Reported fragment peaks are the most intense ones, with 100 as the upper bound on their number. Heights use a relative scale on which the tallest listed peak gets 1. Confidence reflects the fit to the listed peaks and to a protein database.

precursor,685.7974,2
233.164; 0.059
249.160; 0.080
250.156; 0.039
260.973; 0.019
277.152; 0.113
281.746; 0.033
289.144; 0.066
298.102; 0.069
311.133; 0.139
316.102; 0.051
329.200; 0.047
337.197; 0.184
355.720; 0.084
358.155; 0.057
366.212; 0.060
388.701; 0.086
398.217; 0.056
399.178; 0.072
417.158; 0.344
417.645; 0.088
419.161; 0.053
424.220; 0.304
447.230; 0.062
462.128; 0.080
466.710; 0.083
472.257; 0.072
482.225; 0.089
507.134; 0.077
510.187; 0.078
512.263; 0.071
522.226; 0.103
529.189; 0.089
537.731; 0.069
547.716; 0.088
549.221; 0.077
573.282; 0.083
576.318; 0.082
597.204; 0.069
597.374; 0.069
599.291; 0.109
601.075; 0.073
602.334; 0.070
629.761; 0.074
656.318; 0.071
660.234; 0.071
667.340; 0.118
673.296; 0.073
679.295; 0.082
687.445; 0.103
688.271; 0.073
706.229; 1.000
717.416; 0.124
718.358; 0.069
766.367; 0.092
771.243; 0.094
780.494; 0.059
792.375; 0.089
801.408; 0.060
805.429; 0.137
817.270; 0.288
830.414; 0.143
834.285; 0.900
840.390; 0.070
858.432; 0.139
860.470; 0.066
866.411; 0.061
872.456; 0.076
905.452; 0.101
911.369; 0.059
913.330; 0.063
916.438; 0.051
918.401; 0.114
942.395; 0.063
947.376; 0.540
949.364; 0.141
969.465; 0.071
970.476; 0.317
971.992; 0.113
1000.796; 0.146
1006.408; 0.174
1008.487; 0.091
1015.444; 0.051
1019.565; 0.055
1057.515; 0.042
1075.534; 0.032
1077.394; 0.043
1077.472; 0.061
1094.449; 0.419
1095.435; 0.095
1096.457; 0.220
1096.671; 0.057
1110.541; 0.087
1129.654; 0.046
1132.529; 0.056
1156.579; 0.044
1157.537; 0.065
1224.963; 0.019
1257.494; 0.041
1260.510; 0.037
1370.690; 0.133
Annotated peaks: y2 +C[Carbamidomethyl]H = 316.102, y3 +T = 417.158, y5 +C[Carbamidomethyl]E = 706.229, y6 +Q = 834.285, y6^2+ = 417.645, y7 +L = 947.376, y8 +F = 1094.449, y8^2+ = 547.716, y9 +Y = 1257.494, b2 +LY = 277.152, b3 +F = 424.220, y6-NH3 = 817.270, y8-NH3 = 1077.394, a2 = 249.160
Likeliest peptide: LYFLQC[Carbamidomethyl]ETC[Carbamidomethyl]H
Assignment confidence: 0.99
Theoretical neutral mass: 1369.5795 Da
Precursor mass error: +0.5 ppm
Explained intensity: 37%
Backbone bonds with an ion: 7 of 9
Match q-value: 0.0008
Precursor neutral mass: 1369.580 Da
Order taken from the database: C6-E7, C9-H10

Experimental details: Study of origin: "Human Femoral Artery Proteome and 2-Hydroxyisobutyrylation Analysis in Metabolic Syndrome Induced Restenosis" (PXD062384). The sample was prepared from Homo sapiens. Protease used: trypsin. The instrument used was timsTOF Pro. Fragment peaks have been charge-reduced to 1+ wherever their charge could be determined.